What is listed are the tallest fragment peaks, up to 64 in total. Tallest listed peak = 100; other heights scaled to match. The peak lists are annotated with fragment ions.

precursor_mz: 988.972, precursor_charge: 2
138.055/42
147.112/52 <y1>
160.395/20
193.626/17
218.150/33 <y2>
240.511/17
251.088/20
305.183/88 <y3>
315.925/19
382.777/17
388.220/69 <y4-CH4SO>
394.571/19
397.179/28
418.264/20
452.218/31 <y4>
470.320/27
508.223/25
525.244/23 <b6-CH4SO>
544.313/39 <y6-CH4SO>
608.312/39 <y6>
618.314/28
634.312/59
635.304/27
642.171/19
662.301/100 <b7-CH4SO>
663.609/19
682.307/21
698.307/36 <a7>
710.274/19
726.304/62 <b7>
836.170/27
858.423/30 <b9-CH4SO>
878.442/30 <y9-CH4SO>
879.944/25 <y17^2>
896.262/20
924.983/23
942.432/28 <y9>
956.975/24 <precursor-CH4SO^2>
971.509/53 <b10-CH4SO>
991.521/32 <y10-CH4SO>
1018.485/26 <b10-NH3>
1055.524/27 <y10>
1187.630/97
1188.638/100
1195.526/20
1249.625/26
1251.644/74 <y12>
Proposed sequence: AM[Oxidation]GGQQHPVLGNYGVM[Oxidation]SAK
Posterior probability: 99%
Backbone bonds with an ion: 9 of 18
Protein match: Cytochrome ubiquinol oxidase subunit I (NITMOv2_3643, A0A0K2GGF2)
Species: Nitrospira moscoviensis
Measured neutral mass: 1975.929 Da
Order taken from the database: A1-M2, G3-H7, P8-V9, G11-Y13, G14-V15

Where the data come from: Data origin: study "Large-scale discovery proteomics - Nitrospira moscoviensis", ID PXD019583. The specimen is from Nitrospira moscoviensis. Sample conditions: strain: M-1; genome: NZ_CP011801.1; material: cells; medium: NOB mineral salts medium with nitrite; setting: membrane bioreactor, steady state; extract: membrane protein fraction (DDM solubilised). Digest: trypsin. Instrument | Q Exactive.